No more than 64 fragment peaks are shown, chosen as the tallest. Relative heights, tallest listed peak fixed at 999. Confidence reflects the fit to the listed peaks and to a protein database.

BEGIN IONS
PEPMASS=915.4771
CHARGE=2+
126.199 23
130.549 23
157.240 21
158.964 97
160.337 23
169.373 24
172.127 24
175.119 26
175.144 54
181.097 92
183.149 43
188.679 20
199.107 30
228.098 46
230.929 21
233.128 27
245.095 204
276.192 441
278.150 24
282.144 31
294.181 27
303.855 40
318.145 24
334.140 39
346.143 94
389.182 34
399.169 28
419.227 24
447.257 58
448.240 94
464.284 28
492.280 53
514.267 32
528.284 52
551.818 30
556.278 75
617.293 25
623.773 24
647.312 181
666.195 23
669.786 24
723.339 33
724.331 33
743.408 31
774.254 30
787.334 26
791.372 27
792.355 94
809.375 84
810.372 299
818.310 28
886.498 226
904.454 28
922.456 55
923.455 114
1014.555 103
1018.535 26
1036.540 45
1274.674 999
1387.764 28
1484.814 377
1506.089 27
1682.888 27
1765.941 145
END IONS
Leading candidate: M(ox)PTPLPYGAPVETIATR (prob. 99%)
PTMs: oxidation on M1 | Calculated monoisotopic mass: 1828.9393 Da | Matched intensity: 48% | Bond coverage: 8 of 16 | Protein: Large ribosomal subunit protein uL1 (rpl1p, A0A060HL59) | Residues: 141-157 | Protein's organism: Nitrososphaera viennensis | Observed mass: 1828.940 Da
Matched peaks: y1 at 175.119, b2-CH4SO at 181.097, internal PT at 199.107, b2 at 245.095, b3-CH4SO at 282.144, a3 at 318.145, b3 at 346.143, internal PYGA at 389.182, b5-CH4SO at 492.280, a5 at 528.284, b5 at 556.278, y8 at 886.498, y10 at 1014.555, y12 at 1274.674, y13 at 1387.764, y14 at 1484.814, y16 at 1682.888

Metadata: The sample comes from Nitrososphaera viennensis EN76. Sample conditions: strain: EN76; material: membrane fraction; medium: freshwater medium with ammonium chloride and pyruvate; setting: continuous bioreactor culture; extract: n-dodecyl-beta-D-maltoside solubilised membrane proteins, gel bands. Cleavage enzyme: trypsin. MS/MS acquired on Q Exactive HF. Multiply charged fragments may be listed at their singly charged m/z, since the data were charge-deconvoluted.